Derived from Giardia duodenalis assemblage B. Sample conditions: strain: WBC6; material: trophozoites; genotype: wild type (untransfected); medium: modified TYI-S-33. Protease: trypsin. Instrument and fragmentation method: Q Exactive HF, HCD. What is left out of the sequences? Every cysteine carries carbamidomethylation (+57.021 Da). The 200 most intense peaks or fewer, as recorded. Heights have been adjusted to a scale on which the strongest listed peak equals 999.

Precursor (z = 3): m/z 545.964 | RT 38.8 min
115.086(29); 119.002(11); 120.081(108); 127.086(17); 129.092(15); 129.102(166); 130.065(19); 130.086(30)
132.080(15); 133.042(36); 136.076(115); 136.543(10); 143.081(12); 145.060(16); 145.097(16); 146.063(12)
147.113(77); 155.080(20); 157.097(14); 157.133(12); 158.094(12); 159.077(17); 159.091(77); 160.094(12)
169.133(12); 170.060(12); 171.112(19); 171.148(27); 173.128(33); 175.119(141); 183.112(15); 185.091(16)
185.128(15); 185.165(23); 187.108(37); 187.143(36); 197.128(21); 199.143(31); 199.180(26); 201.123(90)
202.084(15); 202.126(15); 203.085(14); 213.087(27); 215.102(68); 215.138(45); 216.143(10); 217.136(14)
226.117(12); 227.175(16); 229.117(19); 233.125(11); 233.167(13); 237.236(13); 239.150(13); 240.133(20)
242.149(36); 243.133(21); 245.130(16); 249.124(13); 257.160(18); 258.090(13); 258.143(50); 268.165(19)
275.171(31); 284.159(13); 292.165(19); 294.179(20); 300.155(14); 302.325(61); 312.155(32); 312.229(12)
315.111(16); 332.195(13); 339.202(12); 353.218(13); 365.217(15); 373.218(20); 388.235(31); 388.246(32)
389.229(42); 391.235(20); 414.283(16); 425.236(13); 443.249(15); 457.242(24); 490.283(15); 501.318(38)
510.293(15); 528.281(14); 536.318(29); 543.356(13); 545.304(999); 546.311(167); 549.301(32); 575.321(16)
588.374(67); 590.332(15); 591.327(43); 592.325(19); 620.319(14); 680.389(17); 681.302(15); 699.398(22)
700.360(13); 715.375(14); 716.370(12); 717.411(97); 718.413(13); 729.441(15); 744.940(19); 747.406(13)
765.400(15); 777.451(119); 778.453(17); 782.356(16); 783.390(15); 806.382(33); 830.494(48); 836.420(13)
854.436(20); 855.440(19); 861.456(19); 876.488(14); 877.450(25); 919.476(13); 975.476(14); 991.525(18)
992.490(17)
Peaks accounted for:
y1: 147.113
y2: 275.171
y5: 588.374
y6: 717.411
y7: 830.494
b2: 292.165
b3: 391.235
b5: 549.301
b7: 806.382
b8: 919.476
y1-H2O: 129.102
y1-NH3: 130.086
y2-H2O: 257.160
y2-NH3: 258.143
y6-H2O: 699.398
b3-H2O: 373.218
GPC internal: 315.111
IESI internal: 443.249
C(cam) immonium: 133.042
Y immonium: 136.076
y6 isotope: 718.413
Shortlist:
1. YKVTGPCIESILQK - 99%
Calculated monoisotopic mass: 1634.8702 Da | Intensity explained: 20% | Bonds covered: 8 of 13 | Protein: Wos2/ putative p23-like domain protein (QR46_4209, A0A132NP66) | Residues: 81-94 | Protein's organism: Giardia duodenalis